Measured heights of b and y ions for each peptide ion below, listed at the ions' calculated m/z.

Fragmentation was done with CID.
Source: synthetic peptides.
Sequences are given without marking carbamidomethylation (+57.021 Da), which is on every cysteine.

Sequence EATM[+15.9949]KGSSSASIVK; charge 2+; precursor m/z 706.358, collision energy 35
201.087[1%] "b2"
246.181[10%] "y2"
302.135[2%] "b3"
346.203[1%] "y7++"
359.265[6%] "y3"
361.163[1%] "b7++"
418.230[1%] "y9++"
446.297[6%] "y4"
448.195[1%] "b9++"
449.170[4%] "b4"
482.277[5%] "y10++"
483.713[1%] "b10++"
517.334[5%] "y5"
527.229[2%] "b11++"
555.795[15%] "y11++"
577.265[4%] "b5"
583.772[3%] "b12++"
604.366[9%] "y6"
606.319[36%] "y12++"
633.306[7%] "b13++"
634.286[4%] "b6"
641.837[32%] "y13++"
691.398[12%] "y7"
721.319[2%] "b7"
778.430[14%] "y8"
808.351[2%] "b8"
835.452[100%] "y9"
895.383[2%] "b9"
963.547[27%] "y10"
966.420[4%] "b10"
1053.452[5%] "b11"
1110.582[4%] "y11"
1166.536[10%] "b12"
1211.630[3%] "y12"
1265.604[10%] "b13"
1282.667[1%] "y13"

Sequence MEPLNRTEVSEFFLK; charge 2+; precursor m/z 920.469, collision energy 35
260.197[1%] "y2"
261.090[1%] "b2"
358.143[1%] "b3"
407.265[6%] "y3"
435.242[1%] "y7++"
471.227[1%] "b4"
486.234[1%] "b8++"
499.763[1%] "y8++"
535.769[1%] "b9++"
550.287[1%] "y9++"
554.334[13%] "y4"
579.285[1%] "b10++"
585.270[1%] "b5"
628.338[1%] "y10++"
643.806[5%] "b11++"
683.376[4%] "y5"
685.359[2%] "y11++"
717.340[10%] "b12++"
741.371[5%] "b6"
770.408[10%] "y6"
790.428[100%] "y13++"
790.874[100%] "b13++"
842.419[2%] "b7"
847.416[4%] "b14++"
854.949[2%] "y14++"
869.477[8%] "y7"
971.461[12%] "b8"
998.519[2%] "y8"
1070.530[13%] "b9"
1099.567[4%] "y9"
1157.562[4%] "b10"
1255.668[1%] "y10"
1286.604[21%] "b11"
1369.711[2%] "y11"
1433.673[13%] "b12"
1482.795[1%] "y12"
1579.848[2%] "y13"
1580.741[17%] "b13"
1693.825[8%] "b14"
1708.891[1%] "y14"

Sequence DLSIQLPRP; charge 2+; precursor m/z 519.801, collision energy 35
229.118[24%] "b2"
272.172[7%] "y2"
305.687[3%] "y5++"
316.150[17%] "b3"
362.229[2%] "y6++"
369.224[100%] "y3"
405.745[20%] "y7++"
429.234[19%] "b4"
462.269[29%] "b8++"
462.287[29%] "y8++"
482.309[48%] "y4"
557.293[18%] "b5"
610.367[97%] "y5"
670.377[60%] "b6"
723.451[23%] "y6"
767.430[5%] "b7"
810.483[84%] "y7"
923.531[21%] "b8"
923.567[21%] "y8"

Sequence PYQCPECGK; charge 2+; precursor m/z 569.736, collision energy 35
204.134[5%] "y2"
247.107[1%] "y4++"
261.123[38%] "b2"
295.634[3%] "y5++"
364.165[21%] "y3"
375.649[1%] "y6++"
389.182[42%] "b3"
439.678[13%] "y7++"
493.208[4%] "y4"
521.210[25%] "y8++"
549.213[41%] "b4"
590.260[85%] "y5"
646.265[1%] "b5"
750.291[100%] "y6"
775.308[13%] "b6"
878.349[98%] "y7"
935.339[8%] "b7"
992.360[4%] "b8"
1041.413[26%] "y8"